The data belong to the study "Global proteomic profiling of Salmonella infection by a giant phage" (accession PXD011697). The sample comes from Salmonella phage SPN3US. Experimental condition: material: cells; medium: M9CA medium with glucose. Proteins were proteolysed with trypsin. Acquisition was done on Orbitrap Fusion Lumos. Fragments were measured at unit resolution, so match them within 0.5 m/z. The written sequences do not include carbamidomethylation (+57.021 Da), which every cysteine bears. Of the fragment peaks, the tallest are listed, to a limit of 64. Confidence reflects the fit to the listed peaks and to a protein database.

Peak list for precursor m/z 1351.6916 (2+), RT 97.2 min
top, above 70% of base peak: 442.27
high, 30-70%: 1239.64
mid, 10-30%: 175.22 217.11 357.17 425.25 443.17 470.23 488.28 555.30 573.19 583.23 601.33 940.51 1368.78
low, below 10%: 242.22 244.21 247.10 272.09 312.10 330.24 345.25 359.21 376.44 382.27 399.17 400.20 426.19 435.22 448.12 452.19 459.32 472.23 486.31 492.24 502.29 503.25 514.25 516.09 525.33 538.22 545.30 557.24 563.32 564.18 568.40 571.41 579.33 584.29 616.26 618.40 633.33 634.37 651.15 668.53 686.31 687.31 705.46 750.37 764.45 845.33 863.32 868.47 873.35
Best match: SEISALYVEDNIEPMAGTNIIPGLR, high
Modified residues: none
Formula: C118H192N30O40S
Calculated monoisotopic mass: 2701.3633 Da
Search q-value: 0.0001
Precursor neutral mass: 2701.369 Da
Marked peaks: y4+ = 442.27 | y12+ = 1239.64 | b5-H2O+ = 470.23 | y5+ = 555.30 | b5+ = 488.28 | y9+ = 940.51 | b6+ = 601.33 | y13+ = 1368.78 | b6-H2O+ = 583.23 | a6+ = 573.19 | y1+ = 175.22 | b2+ = 217.11 | y4-NH3+ = 425.25 | y4+ isotope = 443.17 | b8+ = 863.32 | b3+ = 330.24 | b7+ = 764.45 | b4-H2O+ = 399.17 | y3+ = 345.25 | b8-H2O+ = 845.33 | y6+ = 668.53 | y5-NH3+ = 538.22 | b3-H2O+ = 312.10 | b6-H2O+ isotope = 584.29